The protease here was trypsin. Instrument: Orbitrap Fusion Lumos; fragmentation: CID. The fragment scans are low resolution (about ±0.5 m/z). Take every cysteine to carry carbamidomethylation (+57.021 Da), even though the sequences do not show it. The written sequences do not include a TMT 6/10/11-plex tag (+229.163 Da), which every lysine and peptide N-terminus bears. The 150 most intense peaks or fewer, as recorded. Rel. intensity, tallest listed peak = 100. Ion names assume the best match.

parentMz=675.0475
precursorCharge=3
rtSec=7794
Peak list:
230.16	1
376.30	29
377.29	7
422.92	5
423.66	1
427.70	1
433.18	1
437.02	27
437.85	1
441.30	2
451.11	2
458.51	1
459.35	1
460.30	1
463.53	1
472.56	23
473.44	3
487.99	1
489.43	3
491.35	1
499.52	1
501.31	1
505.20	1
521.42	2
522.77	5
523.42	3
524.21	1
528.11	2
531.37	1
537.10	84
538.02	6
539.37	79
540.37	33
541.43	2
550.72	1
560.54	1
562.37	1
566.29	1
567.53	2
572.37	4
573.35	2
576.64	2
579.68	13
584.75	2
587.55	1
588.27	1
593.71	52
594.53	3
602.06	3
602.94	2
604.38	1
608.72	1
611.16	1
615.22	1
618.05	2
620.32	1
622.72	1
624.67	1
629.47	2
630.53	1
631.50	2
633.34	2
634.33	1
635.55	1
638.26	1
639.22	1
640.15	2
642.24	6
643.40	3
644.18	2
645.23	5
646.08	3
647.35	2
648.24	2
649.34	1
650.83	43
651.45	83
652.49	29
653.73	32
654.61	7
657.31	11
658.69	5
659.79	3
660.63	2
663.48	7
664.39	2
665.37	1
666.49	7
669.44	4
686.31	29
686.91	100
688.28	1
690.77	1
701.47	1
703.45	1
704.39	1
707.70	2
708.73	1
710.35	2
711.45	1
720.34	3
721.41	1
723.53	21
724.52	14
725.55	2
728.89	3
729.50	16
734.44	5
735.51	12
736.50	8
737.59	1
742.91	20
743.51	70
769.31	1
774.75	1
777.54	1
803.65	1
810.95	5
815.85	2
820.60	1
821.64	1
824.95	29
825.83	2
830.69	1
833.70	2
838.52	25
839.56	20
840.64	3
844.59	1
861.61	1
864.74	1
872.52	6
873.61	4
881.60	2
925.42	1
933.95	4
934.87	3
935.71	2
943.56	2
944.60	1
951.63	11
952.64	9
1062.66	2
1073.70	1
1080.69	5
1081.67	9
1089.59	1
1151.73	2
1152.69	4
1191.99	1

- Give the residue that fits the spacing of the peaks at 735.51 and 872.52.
  Spacing 137.01 -> histidine (H), residue mass 137.06.

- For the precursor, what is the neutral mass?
  Mass (neutral) 2022.121 Da, computed as (m/z − 1.00728) × 3.

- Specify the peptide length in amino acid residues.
  13 residues long.

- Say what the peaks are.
  376.30 y1+ | 377.29 y1+ isotope | 437.02 b5++ | 472.56 b6++ | 521.42 y2-H2O+ | 537.10 b7++ | 539.37 y2+ | 540.37 y2+ isotope | 572.37 b3+ | 593.71 b8++ | 650.83 b9++ | 652.49 y3+ | 686.31 b10++ | 723.53 y4+ | 735.51 b4+ | 742.91 b11++ | 838.52 y5+ | 872.52 b5+ | 873.61 b5+ isotope | 951.63 y6+ | 1080.69 y7+ | 1151.73 y8+

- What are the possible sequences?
  TQLYHAEIDALYK
Confidence: 0.99